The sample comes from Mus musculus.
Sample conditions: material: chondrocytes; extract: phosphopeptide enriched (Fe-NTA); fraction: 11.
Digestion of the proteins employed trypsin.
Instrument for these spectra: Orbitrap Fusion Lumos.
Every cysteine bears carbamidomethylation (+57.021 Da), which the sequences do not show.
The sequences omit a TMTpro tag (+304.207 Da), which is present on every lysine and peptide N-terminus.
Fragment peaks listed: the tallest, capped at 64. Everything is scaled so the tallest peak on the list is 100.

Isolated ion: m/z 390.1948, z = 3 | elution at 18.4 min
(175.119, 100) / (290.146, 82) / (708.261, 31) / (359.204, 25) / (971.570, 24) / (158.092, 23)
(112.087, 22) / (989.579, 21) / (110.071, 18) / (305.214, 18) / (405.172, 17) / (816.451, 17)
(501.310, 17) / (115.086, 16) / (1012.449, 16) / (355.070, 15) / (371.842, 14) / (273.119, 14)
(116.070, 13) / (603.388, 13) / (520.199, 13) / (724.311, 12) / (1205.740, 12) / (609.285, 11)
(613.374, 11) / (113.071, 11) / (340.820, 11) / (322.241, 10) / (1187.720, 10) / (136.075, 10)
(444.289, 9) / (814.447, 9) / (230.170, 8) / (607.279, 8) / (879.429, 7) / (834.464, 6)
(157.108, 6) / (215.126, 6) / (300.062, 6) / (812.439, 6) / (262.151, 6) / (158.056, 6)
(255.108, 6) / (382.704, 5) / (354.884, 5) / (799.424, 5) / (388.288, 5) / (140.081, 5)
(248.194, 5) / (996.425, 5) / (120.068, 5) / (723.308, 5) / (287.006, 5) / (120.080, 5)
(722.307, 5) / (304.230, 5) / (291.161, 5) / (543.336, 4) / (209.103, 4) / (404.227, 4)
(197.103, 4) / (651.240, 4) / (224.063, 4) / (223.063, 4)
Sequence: RGMDDDR
Confidence: confident
Lower-ranked matches: n/a
Modifications: only the fixed ones | Elemental formula: C39[13C]7H78N14[15N]2O17S | Mass error: -0.1 ppm | Explained intensity: 44% | Backbone bonds with an ion: 6 of 6 | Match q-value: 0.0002 | Neutral mass: 1167.563 Da | Order taken from the database: none
Peaks accounted for: 175.119 [y1], 290.146 [y2], 405.172 [y3], 520.199 [y4], 651.240 [y5], 708.261 [y6], 382.704 [b4++], 879.429 [b5], 157.108 [y1-H2O], 158.092 [y1-NH3], 273.119 [y2-NH3], 501.310 [b2-NH3], 112.087 [immonium R-NH3], 305.214 [whole tag]